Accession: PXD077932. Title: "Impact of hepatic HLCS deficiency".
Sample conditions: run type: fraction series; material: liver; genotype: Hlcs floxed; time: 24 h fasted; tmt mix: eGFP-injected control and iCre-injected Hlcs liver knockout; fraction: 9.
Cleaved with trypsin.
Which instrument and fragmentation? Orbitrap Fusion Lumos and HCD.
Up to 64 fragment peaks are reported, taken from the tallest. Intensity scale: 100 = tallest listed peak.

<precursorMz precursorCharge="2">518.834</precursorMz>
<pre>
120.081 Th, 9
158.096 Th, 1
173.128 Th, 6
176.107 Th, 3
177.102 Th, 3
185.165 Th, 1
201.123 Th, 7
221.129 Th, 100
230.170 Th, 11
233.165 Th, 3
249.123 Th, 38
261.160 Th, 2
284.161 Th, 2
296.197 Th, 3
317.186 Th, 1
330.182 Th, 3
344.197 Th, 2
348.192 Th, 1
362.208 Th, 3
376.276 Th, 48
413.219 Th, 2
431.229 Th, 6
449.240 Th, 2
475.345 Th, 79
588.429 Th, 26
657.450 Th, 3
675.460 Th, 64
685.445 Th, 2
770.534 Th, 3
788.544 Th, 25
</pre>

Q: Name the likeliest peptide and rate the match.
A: TFLSIVK(tmt)
P(correct): 0.99

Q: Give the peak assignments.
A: 120.081 imm. F, 173.128 internal LS-28, 201.123 internal LS, 221.129 a2, 230.170 intact tag, 233.165 internal FL-28, 249.123 b2, 261.160 internal FL, 330.182 internal FLS-18, 344.197 b3-18, 348.192 internal FLS, 362.208 b3, 376.276 y1, 431.229 b4-18, 449.240 b4, 475.345 y2, 588.429 y3, 657.450 y4-18, 675.460 y4, 770.534 y5-18, 788.544 y5